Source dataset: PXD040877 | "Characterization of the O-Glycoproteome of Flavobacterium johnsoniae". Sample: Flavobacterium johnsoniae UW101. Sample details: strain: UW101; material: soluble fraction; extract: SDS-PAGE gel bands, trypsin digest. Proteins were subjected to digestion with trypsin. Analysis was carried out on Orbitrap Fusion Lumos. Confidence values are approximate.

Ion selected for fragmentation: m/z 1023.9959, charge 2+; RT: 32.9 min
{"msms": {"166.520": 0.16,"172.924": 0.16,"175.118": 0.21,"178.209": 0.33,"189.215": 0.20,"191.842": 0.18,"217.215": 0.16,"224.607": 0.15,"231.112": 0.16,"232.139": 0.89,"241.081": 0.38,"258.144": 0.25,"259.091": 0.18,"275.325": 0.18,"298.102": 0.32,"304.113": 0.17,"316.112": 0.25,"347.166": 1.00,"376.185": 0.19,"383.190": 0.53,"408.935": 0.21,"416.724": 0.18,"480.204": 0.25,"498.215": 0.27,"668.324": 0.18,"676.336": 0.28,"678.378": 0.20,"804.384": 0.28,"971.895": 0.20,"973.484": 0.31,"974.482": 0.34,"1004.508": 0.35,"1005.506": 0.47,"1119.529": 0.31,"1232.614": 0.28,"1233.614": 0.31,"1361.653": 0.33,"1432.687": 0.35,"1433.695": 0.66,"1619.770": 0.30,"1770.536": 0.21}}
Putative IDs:
#1 EEGISVAELDSIQGSGKDGR	very strong, 99%
Mods: none
Calculated monoisotopic mass: 2045.9865 Da
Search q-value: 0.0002
Taxon: Flavobacterium johnsoniae
Neutral mass: 2045.977 Da
Stretches of unproven order: I4-V6, S11-I12, G14-K17
Fragment ions: y(1) (175.118); y(2) (232.139); b(2)-18 (241.081); internal-GIS (258.144); b(2) (259.091); b(3)-18 (298.102); b(3) (316.112); y(3) (347.166); b(5)-18 (498.215); b(7)-18 (668.324); y(7) (676.336); y(8) (804.384); y(10) (1004.508); y(11) (1119.529); y(12) (1232.614); y(12) 13C (1233.614); y(13) (1361.653); y(14) (1432.687)